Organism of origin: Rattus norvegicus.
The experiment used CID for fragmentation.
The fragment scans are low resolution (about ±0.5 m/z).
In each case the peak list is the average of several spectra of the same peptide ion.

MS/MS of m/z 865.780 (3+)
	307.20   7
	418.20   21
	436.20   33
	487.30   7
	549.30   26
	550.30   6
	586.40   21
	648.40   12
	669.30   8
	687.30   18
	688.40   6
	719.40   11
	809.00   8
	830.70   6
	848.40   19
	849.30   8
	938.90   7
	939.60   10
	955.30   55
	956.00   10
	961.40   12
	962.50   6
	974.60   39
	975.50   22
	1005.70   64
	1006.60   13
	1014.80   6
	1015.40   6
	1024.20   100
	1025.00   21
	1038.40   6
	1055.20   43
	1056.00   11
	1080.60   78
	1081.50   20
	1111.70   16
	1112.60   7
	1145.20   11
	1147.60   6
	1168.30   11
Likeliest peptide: LFLIVTPDYEENSLLEAVLEC[+57.0215]K
Certainty: confident
Competing matches: none
Molecular formula: C118H187N25O38S; Matched intensity: 78%; Bond coverage: 12 of 21; Residues the ladder does not order: L1-F2, P7-L14, C21-K22
Annotation: [(307.20, "y2"), (436.20, "y3"), (549.30, "y4"), (648.40, "y5"), (719.40, "y6"), (848.40, "y7"), (961.40, "y8"), (955.30, "y16++"), (1005.70, "y17++"), (1055.20, "y18++"), (1111.70, "y19++"), (1168.30, "y20++"), (487.30, "b4"), (586.40, "b5"), (938.90, "b16++"), (974.60, "b17++"), (1024.20, "b18++"), (1080.60, "b19++"), (1145.20, "b20++"), (418.20, "y3-H2O"), (809.00, "b14-H2O++"), (550.30, "y4 isotope"), (849.30, "y7 isotope"), (962.50, "y8 isotope")]